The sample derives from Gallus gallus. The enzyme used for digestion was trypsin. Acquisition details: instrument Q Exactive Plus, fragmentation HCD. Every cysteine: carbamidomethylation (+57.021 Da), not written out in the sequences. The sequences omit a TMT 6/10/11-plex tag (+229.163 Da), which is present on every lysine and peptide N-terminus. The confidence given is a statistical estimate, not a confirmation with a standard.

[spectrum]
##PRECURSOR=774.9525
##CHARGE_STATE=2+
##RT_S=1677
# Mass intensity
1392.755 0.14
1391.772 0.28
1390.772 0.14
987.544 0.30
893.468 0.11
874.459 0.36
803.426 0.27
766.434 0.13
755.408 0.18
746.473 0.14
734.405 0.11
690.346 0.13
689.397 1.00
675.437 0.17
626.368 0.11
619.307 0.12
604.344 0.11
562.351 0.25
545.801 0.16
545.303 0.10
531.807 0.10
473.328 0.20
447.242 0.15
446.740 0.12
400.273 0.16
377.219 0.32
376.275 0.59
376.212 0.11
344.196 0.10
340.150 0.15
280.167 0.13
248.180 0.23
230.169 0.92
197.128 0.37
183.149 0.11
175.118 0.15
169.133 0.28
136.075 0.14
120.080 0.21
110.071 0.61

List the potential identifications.
TCQALALWK
How sure: 0.99

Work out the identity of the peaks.
376.275 y1, 562.351 y2, 675.437 y3, 746.473 y4, 619.307 b3, 690.346 b4, 803.426 b5, 874.459 b6, 987.544 b7, 766.434 prec-NH3++, 230.169 whole tag